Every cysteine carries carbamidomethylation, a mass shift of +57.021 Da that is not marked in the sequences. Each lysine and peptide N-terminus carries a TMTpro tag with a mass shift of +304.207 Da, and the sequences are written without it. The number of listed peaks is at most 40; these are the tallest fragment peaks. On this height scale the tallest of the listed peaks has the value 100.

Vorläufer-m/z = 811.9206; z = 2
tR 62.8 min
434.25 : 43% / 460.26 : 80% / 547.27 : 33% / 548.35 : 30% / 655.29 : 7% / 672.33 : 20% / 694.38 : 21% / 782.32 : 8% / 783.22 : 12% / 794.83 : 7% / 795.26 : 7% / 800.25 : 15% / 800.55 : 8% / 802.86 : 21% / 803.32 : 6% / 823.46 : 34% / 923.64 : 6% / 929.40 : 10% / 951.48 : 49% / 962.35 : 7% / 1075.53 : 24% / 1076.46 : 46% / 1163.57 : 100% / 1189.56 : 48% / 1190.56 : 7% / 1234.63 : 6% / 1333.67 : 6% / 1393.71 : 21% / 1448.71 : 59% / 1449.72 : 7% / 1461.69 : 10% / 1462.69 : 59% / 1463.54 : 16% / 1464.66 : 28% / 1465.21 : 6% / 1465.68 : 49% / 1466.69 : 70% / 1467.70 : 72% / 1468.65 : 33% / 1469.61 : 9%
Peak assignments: {"y4": 460.26, "y6 +PD": 672.33, "y7 +Q": 800.25, "y8 +E": 929.40, "y9 +F": 1076.46, "y10 +I": 1189.56, "b1 +E": 434.25, "b2 +I": 547.27, "b3 +F": 694.38, "b4 +E": 823.46, "b5 +Q": 951.48, "b7 +PD": 1163.57, "b8 +A": 1234.63, "b9 +V": 1333.67, "b10 +D": 1448.71, "y6-NH3": 655.29, "y7-H2O": 782.32, "precursor-H2O++": 802.86, "y10 13C": 1190.56, "b10 13C": 1449.72}
Candidate: EIFEQPDAVDR - 99%
Mods: only the fixed ones; Theoretical neutral mass: 1621.8272 Da; Mass error: -0.4 ppm; Matched intensity: 56%; Bond coverage: 9 of 10; Taxon: Streptomyces formicae; Precursor neutral mass: 1621.827 Da; Residues the ladder does not order: P6-D7

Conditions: Taxon: Streptomyces formicae. The sample: material: whole-cell biomass; medium: SFM agar; time: 5 days growth. Protease for the digest: trypsin. Recorded with CID fragmentation (instrument: Orbitrap Eclipse). Low-resolution MS/MS; allow 0.5 m/z on fragment masses.